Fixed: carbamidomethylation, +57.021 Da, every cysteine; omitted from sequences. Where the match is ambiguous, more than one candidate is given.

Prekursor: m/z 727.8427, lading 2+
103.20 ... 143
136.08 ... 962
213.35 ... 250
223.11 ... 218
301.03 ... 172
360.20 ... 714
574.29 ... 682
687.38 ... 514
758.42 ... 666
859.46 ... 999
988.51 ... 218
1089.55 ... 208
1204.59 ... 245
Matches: {"YSDTETAIVDGAGR": 0.99}
PTMs: none; Molecular formula: C60H95N17O25; Calculated mass: 1453.6685 Da; Error: +1.6 ppm; Explained intensity: 91%; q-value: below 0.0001; Observed mass: 1453.671 Da
Ion assignments: y4 at 360.20, y6 at 574.29, y7 at 687.38, y8 at 758.42, y9 at 859.46, y10 at 988.51, y11 at 1089.55, y12 at 1204.59, a2 at 223.11, Imm-Y at 136.08

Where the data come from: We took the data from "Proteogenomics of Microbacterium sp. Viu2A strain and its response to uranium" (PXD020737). The sample was taken from Microbacterium sp. enzyme=trypsin. Acquisition was done on Q Exactive HF.